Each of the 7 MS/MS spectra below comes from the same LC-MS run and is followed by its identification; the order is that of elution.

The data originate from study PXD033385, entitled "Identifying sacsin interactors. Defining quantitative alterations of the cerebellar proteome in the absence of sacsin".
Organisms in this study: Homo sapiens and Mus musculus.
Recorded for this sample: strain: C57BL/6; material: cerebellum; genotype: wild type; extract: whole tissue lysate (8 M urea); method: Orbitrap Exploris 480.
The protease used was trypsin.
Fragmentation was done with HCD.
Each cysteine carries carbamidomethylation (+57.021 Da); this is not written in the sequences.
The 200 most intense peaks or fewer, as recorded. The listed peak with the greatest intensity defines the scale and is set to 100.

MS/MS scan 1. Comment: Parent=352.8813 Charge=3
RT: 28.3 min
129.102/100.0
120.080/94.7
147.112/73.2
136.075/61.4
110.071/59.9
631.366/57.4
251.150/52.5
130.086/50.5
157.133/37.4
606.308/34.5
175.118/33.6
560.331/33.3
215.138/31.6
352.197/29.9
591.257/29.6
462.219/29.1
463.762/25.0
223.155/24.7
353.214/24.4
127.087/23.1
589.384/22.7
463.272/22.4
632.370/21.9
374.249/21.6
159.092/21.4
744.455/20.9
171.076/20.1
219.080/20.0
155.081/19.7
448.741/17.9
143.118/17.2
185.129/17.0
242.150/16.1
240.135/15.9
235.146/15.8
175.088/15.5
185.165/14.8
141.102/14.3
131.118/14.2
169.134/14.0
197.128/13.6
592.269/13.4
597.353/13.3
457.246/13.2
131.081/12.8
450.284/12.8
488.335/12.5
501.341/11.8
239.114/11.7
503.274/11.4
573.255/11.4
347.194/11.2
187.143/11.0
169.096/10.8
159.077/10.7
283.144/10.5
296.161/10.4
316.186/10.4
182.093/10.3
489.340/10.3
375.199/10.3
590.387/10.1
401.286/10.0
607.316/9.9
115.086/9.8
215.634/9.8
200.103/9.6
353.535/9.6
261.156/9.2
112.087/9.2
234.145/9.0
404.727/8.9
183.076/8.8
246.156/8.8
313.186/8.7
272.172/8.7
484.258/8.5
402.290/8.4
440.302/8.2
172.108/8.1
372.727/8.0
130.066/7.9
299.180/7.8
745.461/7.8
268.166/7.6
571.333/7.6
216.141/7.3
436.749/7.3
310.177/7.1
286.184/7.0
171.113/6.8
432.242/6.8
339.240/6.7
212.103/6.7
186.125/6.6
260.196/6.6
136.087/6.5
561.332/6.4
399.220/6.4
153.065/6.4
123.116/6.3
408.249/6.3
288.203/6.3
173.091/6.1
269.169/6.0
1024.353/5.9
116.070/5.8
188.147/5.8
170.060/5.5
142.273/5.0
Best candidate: IQAIAWARK, confident
Explained intensity: 27%; Stretches of unproven order: I1-Q2, A7-R8
Explained peaks: 129.102 (y1-H2O); 147.112 (y1); 631.366 (y5); 130.086 (y1-NH3); 560.331 (y4); 463.762 (y8-NH3^2+); 632.370 (y5 M+1); 374.249 (y3); 159.092 (W immonium); 744.455 (y6); 242.150 (b2); 296.161 (b3-NH3); 316.186 (y5^2+); 112.087 (R-NH3 immonium); 313.186 (b3); 372.727 (y6^2+); 745.461 (y6 M+1); 286.184 (y2-NH3); 561.332 (y4 M+1); 408.249 (y7^2+)

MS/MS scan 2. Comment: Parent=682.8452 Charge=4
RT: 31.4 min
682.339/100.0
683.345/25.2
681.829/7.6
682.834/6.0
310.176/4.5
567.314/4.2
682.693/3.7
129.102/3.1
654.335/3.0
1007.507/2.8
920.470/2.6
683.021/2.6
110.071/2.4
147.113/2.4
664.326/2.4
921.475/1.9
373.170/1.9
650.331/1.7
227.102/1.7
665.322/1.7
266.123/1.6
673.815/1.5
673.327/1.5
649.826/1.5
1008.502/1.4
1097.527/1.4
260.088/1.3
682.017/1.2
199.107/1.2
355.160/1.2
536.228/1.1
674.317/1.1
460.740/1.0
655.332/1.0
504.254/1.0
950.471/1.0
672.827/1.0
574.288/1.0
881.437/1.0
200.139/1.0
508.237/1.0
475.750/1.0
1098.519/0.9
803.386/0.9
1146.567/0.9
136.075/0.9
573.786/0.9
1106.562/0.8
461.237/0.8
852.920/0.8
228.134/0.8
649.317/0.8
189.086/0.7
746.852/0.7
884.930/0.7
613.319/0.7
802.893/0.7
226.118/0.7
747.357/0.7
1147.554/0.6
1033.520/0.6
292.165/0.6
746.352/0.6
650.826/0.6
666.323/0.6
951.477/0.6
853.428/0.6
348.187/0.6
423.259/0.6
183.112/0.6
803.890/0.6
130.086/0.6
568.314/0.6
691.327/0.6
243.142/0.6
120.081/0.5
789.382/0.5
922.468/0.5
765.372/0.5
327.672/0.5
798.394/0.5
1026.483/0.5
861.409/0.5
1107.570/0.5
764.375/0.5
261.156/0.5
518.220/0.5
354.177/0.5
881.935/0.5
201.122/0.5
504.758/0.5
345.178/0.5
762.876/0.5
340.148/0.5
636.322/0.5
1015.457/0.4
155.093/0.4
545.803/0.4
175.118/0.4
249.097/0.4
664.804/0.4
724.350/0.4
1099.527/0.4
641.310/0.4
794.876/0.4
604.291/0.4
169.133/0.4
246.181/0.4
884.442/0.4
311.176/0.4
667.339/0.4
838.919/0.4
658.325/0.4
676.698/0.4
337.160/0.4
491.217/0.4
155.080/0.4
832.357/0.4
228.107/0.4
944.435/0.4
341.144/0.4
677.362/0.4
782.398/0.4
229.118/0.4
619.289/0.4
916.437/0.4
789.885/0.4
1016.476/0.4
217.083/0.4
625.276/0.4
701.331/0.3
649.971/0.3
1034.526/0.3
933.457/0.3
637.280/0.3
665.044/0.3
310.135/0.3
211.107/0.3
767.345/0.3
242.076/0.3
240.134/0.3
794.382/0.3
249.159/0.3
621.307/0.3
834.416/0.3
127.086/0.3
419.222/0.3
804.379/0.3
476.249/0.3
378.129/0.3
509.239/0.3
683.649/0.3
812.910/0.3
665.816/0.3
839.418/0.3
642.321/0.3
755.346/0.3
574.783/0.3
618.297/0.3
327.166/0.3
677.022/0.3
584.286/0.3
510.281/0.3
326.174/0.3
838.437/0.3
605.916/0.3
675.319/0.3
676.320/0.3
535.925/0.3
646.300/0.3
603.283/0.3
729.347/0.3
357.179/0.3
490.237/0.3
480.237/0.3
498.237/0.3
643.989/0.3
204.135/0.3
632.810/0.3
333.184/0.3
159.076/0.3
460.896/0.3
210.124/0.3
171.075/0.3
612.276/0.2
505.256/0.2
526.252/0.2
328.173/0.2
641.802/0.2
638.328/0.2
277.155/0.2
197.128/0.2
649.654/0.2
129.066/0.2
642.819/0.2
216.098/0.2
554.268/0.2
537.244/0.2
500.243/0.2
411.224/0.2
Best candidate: QVEVTVHKGDQCQLVGPAQPSHWK, probable
Explained intensity: 14%; Stretches of unproven order: V4-K8, D10-C12, P17-A18, P20-W23
Explained peaks: 129.102 (y1-H2O); 654.335 (y5); 1007.507 (y9); 110.071 (H immonium); 147.113 (y1); 1008.502 (y9 M+1); 504.254 (y9^2+); 950.471 (y8); 881.437 (b16-NH3^2+); 200.139 (a2); 475.750 (y8^2+); 803.386 (b14-NH3^2+); 1106.562 (y10); 852.920 (b15-NH3^2+); 228.134 (b2); 746.852 (b13-NH3^2+); 802.893 (b14-H2O^2+); 226.118 (internal GPA); 747.357 (b13-NH3^2+ M+1); 746.352 (b13-H2O^2+); 650.826 (y23^4+); 951.477 (y8 M+1); 853.428 (b15-NH3^2+ M+1); 803.890 (b14-NH3^2+ M+1); 130.086 (y1-NH3); 691.327 (b12^2+); 765.372 (y6-NH3); 327.672 (y5^2+); 861.409 (b23^3+); 1107.570 (y10 M+1); 764.375 (y6-H2O); 354.177 (internal GPAQ); 881.935 (b16-NH3^2+ M+1); 504.758 (y9^2+ M+1); 340.148 (b3-NH3); 636.322 (y5-H2O); 782.398 (y6); 933.457 (y8-NH3); 211.107 (b2-NH3); 834.416 (y22^3+); 476.249 (y8^2+ M+1); 755.346 (b13^2+); 618.297 (internal PAQPSH); 584.286 (y15^3+); 603.283 (y16^3+); 357.179 (b3); 210.124 (b2-H2O); 505.256 (y9^2+ M+2); 328.173 (y5^2+ M+1)
Probable co-eluting peptide: HQAFM(+15.99)AELASNK (2+, m/z 681.83): 261.156 (y2); 266.123 (b2); 337.160 (b3); 348.187 (y3); 419.222 (y4); 944.435 (b8); 1097.527 (y10)

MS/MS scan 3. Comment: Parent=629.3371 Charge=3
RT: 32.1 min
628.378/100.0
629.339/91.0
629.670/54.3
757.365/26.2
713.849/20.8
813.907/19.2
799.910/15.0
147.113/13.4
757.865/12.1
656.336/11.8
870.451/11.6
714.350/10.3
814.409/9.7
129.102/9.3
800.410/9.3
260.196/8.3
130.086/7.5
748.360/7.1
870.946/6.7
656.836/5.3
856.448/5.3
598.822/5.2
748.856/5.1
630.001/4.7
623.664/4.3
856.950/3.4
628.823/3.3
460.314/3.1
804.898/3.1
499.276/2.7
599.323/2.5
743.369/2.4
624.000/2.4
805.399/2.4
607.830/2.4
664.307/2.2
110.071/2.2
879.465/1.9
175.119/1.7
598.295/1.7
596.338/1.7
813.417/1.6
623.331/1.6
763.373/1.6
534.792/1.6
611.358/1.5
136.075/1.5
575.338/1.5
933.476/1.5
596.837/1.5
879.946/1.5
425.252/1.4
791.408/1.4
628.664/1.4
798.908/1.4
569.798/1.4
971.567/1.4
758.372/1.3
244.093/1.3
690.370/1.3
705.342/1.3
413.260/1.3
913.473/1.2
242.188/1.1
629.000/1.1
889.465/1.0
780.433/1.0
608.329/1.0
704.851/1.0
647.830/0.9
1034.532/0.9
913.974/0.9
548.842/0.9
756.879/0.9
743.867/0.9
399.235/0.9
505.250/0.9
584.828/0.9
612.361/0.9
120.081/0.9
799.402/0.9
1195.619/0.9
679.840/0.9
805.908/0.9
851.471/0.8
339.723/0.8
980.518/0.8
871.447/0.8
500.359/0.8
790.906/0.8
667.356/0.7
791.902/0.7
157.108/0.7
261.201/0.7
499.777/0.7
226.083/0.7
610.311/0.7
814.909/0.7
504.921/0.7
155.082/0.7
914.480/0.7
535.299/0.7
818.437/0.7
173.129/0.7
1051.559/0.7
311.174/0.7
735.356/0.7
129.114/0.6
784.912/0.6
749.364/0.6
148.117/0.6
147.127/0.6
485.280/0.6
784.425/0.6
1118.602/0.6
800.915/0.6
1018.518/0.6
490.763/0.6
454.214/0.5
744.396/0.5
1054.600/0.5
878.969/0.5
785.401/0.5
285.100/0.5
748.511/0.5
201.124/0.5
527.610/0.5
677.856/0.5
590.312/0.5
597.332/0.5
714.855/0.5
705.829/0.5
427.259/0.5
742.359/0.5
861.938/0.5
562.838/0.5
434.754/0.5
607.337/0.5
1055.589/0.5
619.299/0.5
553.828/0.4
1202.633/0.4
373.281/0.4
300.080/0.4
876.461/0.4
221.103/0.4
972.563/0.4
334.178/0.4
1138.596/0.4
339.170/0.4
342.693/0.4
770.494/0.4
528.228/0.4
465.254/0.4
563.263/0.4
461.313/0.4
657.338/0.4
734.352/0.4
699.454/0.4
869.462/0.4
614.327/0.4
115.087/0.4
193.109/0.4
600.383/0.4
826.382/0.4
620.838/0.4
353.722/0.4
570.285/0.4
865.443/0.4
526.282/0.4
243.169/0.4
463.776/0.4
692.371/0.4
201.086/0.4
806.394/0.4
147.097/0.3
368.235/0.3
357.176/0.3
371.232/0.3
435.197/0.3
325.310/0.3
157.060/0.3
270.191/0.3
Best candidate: RIERELAEAQDDSILK, confident
Explained intensity: 69%; Stretches of unproven order: R4-E5, L6-A7
Explained peaks: 629.339 (p^3+); 629.670 (p^3+ M+1); 757.365 (b13^2+); 713.849 (b12^2+); 813.907 (b14^2+); 799.910 (y14-H2O^2+); 147.113 (y1); 757.865 (b13^2+ M+1); 656.336 (b11^2+); 870.451 (b15^2+); 714.350 (b12^2+ M+1); 814.409 (b14^2+ M+1); 129.102 (y1-H2O); 800.410 (y14-H2O^2+ M+1); 260.196 (y2); 130.086 (y1-NH3); 748.360 (b13-H2O^2+); 870.946 (b15^2+ M+1); 656.836 (b11^2+ M+1); 856.448 (y15-H2O^2+); 598.822 (b10^2+); 748.856 (b13-H2O^2+ M+1); 630.001 (p^3+ M+2); 623.664 (p-NH3^3+); 856.950 (y15-H2O^2+ M+1); 460.314 (y4); 804.898 (b14-H2O^2+); 499.276 (b8^2+); 599.323 (b10^2+ M+1); 624.000 (p-NH3^3+ M+1); 805.399 (b14-H2O^2+ M+1); 623.331 (p-H2O^3+); 534.792 (b9^2+); 575.338 (y5); 758.372 (b13^2+ M+2); 244.093 (internal QD); 690.370 (y6); 705.342 (b12-NH3^2+); 242.188 (y2-H2O); 889.465 (y8); 780.433 (b6-NH3); 704.851 (b12-H2O^2+); 647.830 (b11-NH3^2+); 399.235 (b3); 851.471 (b7-NH3); 980.518 (b8-NH3); 871.447 (b15^2+ M+2); 667.356 (b5-NH3); 261.201 (y2 M+1); 499.777 (b8^2+ M+1); 814.909 (b14^2+ M+2); 173.129 (internal SI-CO); 1051.559 (b9-NH3); 129.114 (a1); 749.364 (b13-H2O^2+ M+2); 148.117 (y1 M+1); 800.915 (y14-H2O^2+ M+2); 490.763 (b8-NH3^2+); 744.396 (y13^2+); 201.124 (internal SI); 590.312 (b10-NH3^2+); 714.855 (b12^2+ M+2); 861.938 (b15-NH3^2+); 434.754 (b7^2+); 1202.633 (y11); 373.281 (y3); 334.178 (b5-NH3^2+); 342.693 (b5^2+); 461.313 (y4 M+1); 657.338 (b11^2+ M+2); 865.443 (y15^2+); 526.282 (b9-NH3^2+); 243.169 (y2-NH3); 201.086 (internal AE); 270.191 (b2)
Probable co-eluting peptide: RPNKPLFTGLVTQCQK (3+, m/z 629.68): 563.263 (y4); 664.307 (y5); 763.373 (y6); 876.461 (y7); 933.476 (y8); 1034.532 (y9)

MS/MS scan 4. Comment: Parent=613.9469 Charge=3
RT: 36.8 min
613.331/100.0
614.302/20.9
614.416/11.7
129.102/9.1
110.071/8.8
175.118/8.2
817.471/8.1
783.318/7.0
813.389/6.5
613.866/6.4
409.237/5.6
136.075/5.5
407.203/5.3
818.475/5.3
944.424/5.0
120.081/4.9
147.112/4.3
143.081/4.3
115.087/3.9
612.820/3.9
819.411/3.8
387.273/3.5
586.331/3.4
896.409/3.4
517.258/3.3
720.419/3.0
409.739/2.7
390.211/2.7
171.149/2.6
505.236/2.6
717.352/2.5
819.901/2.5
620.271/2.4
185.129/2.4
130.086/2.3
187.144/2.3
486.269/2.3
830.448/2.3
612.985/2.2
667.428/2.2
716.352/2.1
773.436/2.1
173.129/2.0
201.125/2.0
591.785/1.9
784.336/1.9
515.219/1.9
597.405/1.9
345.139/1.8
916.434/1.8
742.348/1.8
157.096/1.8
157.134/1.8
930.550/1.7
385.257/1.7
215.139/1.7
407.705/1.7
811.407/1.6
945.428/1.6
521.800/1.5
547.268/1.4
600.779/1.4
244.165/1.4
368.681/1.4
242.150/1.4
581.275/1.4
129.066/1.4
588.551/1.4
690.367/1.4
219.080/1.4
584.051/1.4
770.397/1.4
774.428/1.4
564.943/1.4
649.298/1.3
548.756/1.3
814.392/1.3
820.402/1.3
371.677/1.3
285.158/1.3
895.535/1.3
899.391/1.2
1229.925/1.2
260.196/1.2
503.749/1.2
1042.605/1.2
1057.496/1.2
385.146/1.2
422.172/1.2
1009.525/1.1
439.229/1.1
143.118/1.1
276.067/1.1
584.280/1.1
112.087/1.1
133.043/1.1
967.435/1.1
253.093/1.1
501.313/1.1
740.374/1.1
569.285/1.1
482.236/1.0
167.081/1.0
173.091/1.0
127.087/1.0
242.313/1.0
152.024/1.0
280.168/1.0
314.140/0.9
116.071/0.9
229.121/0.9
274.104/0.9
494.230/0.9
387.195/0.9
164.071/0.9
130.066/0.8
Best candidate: NRDEVQAMIYDDGASR, confident
Explained intensity: 16%; Stretches of unproven order: N1-E4, V5-Q6, G13-S15
Explained peaks: 175.118 (y1); 783.318 (y7); 813.389 (b7); 136.075 (Y immonium); 407.203 (b7^2+); 944.424 (b8); 896.409 (y8); 390.211 (y4); 505.236 (y5); 620.271 (y6); 515.219 (b4); 916.434 (a8); 742.348 (b6); 407.705 (b7^2+ M+1); 945.428 (b8 M+1); 814.392 (b7 M+1); 371.677 (b6^2+); 1057.496 (b9); 112.087 (R-NH3 immonium)

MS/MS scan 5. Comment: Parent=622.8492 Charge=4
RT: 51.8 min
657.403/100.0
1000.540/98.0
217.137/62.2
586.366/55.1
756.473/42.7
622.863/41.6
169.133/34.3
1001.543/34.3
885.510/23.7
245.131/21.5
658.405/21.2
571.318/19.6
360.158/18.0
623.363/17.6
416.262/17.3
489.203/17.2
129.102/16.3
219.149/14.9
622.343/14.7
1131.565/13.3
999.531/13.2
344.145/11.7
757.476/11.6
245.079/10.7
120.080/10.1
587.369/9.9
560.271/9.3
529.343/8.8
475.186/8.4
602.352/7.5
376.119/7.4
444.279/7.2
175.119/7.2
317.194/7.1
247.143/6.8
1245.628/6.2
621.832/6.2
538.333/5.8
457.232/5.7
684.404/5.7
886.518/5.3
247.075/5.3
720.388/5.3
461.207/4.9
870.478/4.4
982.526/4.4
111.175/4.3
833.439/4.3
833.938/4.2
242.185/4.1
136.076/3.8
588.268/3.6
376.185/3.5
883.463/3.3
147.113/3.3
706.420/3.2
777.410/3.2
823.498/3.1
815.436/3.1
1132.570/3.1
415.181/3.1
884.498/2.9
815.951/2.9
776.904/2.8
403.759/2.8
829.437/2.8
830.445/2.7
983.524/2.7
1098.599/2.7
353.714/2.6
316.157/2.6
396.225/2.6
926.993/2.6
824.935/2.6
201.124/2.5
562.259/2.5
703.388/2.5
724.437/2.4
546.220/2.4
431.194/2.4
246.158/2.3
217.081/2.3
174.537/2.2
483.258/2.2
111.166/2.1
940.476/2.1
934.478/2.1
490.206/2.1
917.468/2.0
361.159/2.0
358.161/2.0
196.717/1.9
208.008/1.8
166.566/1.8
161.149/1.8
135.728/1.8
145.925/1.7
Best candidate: KIPAGAVSVLLGHPDVSGSTSAPSLK, probable
Explained intensity: 11%; Stretches of unproven order: K1-I2, P3-A6, V7-S8, L11-H13, P14-V16, S17-S19, S21-A22, P23-L25
Explained peaks: 129.102 (y1-H2O); 1131.565 (y12-NH3); 602.352 (y6); 444.279 (y4); 1245.628 (y13); 538.333 (b6); 833.439 (y17^2+); 833.938 (y17^2+ M+1); 242.185 (b2); 147.113 (y1); 706.420 (b8-H2O); 777.410 (y16^2+ M+1); 823.498 (b9); 1132.570 (y12-NH3 M+1); 884.498 (b19-H2O^2+); 776.904 (y16^2+); 829.437 (y9-H2O); 830.445 (y9-H2O M+1); 353.714 (b8-H2O^2+); 824.935 (y17-NH3^2+); 703.388 (y7); 724.437 (b8); 934.478 (y10); 917.468 (y10-NH3)
Probable co-eluting peptide: LMDEVAGIVAAR (2+, m/z 622.83): 175.119 (y1); 245.131 (b2); 317.194 (y3); 360.158 (b3); 416.262 (y4); 489.203 (b4); 529.343 (y5); 586.366 (y6); 588.268 (b5); 657.403 (y7); 756.473 (y8); 885.510 (y9); 1000.540 (y10)

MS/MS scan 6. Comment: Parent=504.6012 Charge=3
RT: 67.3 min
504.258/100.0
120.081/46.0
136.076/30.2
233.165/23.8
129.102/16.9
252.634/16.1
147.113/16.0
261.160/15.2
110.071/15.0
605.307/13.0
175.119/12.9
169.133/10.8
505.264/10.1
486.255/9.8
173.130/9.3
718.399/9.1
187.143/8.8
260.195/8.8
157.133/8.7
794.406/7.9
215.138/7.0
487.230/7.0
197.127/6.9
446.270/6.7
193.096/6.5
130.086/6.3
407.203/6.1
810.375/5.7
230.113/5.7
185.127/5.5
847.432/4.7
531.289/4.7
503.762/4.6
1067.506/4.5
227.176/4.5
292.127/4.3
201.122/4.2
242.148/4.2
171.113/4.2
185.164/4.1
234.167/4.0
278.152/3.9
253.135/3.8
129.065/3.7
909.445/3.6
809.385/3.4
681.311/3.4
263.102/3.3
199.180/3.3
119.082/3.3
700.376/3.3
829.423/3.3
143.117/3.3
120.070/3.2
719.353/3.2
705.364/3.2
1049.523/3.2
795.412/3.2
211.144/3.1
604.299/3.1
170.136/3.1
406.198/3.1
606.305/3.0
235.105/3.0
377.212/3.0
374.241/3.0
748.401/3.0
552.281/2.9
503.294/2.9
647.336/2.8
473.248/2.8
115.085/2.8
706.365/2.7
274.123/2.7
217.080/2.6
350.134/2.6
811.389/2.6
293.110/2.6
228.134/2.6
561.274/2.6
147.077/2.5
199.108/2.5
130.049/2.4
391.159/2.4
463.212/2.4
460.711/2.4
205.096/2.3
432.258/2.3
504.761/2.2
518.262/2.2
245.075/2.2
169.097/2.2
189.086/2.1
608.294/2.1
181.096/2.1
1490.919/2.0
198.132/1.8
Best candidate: LFLAGYELTPTMR, confident
Explained intensity: 46%; Stretches of unproven order: L1-F2, G5-Y6, T11-M12
Explained peaks: 120.081 (F immonium); 136.076 (Y immonium); 233.165 (a2); 252.634 (y4^2+); 261.160 (b2); 605.307 (y5); 175.119 (y1); 486.255 (y4-H2O); 718.399 (y6); 187.143 (internal LT-CO); 157.133 (internal LA-CO); 794.406 (b7); 215.138 (internal LT); 487.230 (y4-NH3); 197.127 (internal LT-H2O); 407.203 (y3); 185.127 (internal LA); 847.432 (y7); 1067.506 (y9); 292.127 (internal AGY); 242.148 (internal LAG); 171.113 (internal TP-CO); 234.167 (a2 M+1); 253.135 (y4^2+ M+1); 129.065 (internal AG); 700.376 (y6-H2O); 829.423 (y7-H2O); 1049.523 (y9-H2O); 795.412 (b7 M+1); 406.198 (internal YEL); 606.305 (y5 M+1); 374.241 (b3); 350.134 (internal GYE); 293.110 (internal YE); 561.274 (y10-NH3^2+); 199.108 (internal TP); 181.096 (internal TP-H2O); 198.132 (internal LT-H2O M+1)

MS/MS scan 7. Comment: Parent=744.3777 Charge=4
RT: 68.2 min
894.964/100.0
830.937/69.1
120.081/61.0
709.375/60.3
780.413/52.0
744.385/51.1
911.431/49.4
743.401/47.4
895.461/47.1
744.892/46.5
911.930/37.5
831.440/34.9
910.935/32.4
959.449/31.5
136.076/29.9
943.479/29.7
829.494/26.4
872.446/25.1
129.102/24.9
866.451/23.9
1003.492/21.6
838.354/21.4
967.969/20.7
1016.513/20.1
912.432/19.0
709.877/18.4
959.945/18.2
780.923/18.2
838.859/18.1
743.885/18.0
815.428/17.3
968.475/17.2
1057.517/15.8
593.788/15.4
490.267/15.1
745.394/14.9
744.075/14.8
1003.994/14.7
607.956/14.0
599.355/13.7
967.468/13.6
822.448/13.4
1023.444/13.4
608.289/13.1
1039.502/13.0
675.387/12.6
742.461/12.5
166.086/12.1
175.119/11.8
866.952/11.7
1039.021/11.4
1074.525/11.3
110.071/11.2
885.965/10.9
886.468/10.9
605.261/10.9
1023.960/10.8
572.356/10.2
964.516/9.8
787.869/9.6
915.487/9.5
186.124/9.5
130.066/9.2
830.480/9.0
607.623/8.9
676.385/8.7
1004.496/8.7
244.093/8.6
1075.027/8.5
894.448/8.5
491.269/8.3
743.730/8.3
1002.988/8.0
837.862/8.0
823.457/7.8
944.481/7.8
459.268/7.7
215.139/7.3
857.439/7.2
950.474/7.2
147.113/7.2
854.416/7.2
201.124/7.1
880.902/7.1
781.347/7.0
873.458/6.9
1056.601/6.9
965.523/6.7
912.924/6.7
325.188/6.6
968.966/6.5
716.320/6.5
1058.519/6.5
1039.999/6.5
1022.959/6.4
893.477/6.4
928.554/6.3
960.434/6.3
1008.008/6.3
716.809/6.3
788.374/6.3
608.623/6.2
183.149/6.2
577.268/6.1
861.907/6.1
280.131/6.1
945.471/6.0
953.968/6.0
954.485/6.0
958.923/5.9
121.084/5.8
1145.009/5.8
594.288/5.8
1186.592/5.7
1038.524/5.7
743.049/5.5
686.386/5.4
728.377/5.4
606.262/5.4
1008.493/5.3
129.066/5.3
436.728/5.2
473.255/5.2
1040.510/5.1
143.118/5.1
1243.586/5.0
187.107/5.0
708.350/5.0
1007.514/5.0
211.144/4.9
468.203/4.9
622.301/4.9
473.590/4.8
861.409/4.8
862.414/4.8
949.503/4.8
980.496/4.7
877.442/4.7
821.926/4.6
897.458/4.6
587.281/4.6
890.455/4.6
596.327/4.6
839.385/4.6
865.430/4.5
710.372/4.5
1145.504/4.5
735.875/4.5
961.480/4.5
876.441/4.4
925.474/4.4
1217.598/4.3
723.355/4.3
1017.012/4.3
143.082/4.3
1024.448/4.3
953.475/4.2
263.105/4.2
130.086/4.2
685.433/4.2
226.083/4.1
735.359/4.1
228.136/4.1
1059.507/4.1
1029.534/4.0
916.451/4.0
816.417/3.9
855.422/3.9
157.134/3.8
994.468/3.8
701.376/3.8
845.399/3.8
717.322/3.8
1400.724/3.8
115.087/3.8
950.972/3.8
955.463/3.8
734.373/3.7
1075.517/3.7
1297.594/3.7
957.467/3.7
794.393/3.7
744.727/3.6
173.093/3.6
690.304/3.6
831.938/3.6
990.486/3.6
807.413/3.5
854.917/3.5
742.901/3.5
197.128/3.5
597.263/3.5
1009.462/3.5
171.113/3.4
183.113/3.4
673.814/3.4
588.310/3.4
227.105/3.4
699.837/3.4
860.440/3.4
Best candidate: RLSLESEGANEGATAAPELSALEEAFRR, probable
Explained intensity: 39%; Stretches of unproven order: R1-E5, P17-E18, L19-L22, E23-R27
Explained peaks: 894.964 (y17^2+); 830.937 (y15^2+); 120.081 (F immonium); 709.375 (y12^2+); 780.413 (y14^2+); 895.461 (y17^2+ M+1); 831.440 (y15^2+ M+1); 943.479 (b9); 872.446 (b8); 866.451 (y16^2+); 1016.513 (y19^2+); 709.877 (y12^2+ M+1); 815.428 (b7); 1057.517 (b10); 593.788 (b11^2+); 599.355 (b5); 1039.502 (b10-H2O); 175.119 (y1); 866.952 (y16^2+ M+1); 885.965 (y17-H2O^2+); 886.468 (y17-H2O^2+ M+1); 915.487 (a9); 244.093 (internal NE); 944.481 (b9 M+1); 857.439 (y16-H2O^2+); 950.474 (y18-H2O^2+); 201.124 (internal LS); 1058.519 (b10 M+1); 1008.008 (y19-H2O^2+ M+1); 121.084 (F immonium M+1); 594.288 (b11^2+ M+1); 1186.592 (b11); 686.386 (b6); 129.066 (internal GA); 436.728 (b8^2+); 473.255 (y12^3+); 1040.510 (b10-H2O M+1); 1243.586 (b12); 708.350 (b14^2+); 1007.514 (y19-H2O^2+); 622.301 (b12^2+); 473.590 (y12^3+ M+1); 821.926 (y15-H2O^2+); 596.327 (y10^2+); 735.875 (y13-H2O^2+); 925.474 (b9-H2O); 1017.012 (y19^2+ M+1); 143.082 (internal AA); 226.083 (internal NE-H2O); 735.359 (b15-NH3^2+); 1029.534 (a10); 1400.724 (y12-NH3); 115.087 (internal AA-CO); 950.972 (y18-H2O^2+ M+1); 1297.594 (b13-NH3); 173.093 (internal AT); 831.938 (y15^2+ M+2); 807.413 (y6); 183.113 (internal LS-H2O); 699.837 (b14-NH3^2+)